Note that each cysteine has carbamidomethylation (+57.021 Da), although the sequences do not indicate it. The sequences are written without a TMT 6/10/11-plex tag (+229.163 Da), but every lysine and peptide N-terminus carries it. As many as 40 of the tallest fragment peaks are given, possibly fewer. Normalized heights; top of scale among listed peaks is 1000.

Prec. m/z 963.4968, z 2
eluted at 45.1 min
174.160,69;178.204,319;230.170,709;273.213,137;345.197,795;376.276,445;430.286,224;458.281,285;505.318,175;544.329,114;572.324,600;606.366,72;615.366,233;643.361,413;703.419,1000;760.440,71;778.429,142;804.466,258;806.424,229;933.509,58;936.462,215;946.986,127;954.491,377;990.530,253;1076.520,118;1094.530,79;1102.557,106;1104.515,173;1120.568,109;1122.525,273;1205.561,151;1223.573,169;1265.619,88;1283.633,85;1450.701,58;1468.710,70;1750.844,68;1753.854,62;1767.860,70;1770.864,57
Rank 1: no peptide assigned
Neutral mass: 1924.979 Da

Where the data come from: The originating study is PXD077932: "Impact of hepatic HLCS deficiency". Sample organism: Mus musculus. Conditions of this sample: run type: fraction series; material: liver; genotype: Hlcs floxed; time: 24 h fasted; tmt mix: eGFP-injected control and iCre-injected Hlcs liver knockout; fraction: 18. The digesting enzyme was trypsin. How were the spectra acquired? On Orbitrap Fusion Lumos, using HCD.